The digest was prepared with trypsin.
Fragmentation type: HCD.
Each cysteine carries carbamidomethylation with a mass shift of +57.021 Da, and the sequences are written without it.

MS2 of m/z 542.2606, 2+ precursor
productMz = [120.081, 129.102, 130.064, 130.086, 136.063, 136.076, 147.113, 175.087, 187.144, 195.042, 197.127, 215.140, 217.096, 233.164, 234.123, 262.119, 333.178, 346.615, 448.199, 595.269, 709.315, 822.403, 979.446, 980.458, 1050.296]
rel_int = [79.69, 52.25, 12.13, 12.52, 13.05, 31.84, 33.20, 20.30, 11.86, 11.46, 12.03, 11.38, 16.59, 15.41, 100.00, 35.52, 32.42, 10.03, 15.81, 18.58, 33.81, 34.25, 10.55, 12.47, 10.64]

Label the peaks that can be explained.
  234.123 a2
  120.081 imm F
  129.102 y1-H2O
  262.119 b2
  822.403 y7
  709.315 y6
  147.113 y1
  333.178 y3
  595.269 y5
  448.199 y4
  130.086 y1-NH3

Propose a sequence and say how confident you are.
NFINFDGEK - almost certain, 99%